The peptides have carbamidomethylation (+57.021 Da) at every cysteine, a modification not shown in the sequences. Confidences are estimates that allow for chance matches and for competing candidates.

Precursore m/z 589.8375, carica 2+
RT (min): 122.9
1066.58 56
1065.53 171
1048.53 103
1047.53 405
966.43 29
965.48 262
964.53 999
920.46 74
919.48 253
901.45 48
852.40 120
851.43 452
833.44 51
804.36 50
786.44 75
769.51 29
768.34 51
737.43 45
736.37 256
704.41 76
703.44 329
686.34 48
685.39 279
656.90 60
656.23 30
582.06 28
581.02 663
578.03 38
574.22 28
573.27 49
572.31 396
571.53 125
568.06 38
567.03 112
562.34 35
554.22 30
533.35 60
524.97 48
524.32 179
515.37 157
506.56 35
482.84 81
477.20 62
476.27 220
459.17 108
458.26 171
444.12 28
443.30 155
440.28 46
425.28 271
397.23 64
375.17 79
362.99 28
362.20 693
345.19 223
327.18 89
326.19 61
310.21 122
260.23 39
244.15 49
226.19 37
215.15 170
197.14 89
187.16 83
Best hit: ITIDFLTDKL (confident)
Molecular formula: C55H91N11O17
Explained intensity: 74%
Bond coverage: 8 of 9
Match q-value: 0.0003
Source protein: Pro-epidermal growth factor (EGF, P01133)
Residues: 647-656
Precursor neutral mass: 1177.660 Da
Peptide ends: one end was not made by the enzyme
Fragment matches:
- 187.16: a2
- 197.14: b2-H2O
- 215.15: b2
- 260.23: y2
- 310.21: b3-H2O
- 375.17: y3
- 425.28: b4-H2O
- 443.30: b4
- 444.12: b4 13C
- 458.26: y4-H2O
- 476.27: y4
- 477.20: y4 13C
- 482.84: y8 2+
- 524.32: b9 2+ or y9-H2O 2+
- 533.35: y9 2+
- 562.34: a5
- 572.31: b5-H2O or y5-NH3
- 581.02: precursor-H2O 2+
- 685.39: b6-H2O
- 686.34: b6-H2O 13C
- 703.44: b6
- 704.41: b6 13C
- 736.37: y6
- 737.43: y6 13C
- 786.44: b7-H2O
- 804.36: b7
- 833.44: y7-H2O
- 851.43: y7
- 852.40: y7 13C
- 901.45: b8-H2O
- 919.48: b8
- 920.46: b8 13C
- 964.53: y8
- 965.48: y8 13C
- 1047.53: b9
- 1065.53: y9
- 1066.58: y9 13C

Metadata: The sample was sourced from Homo sapiens. The sample: method: Orbitrap Fusion Lumos, chymotrypsin digest, CID. Digestion protease: chymotrypsin. MS2 fragmentation method: CID. MS2 resolution: low (0.5 m/z tolerance).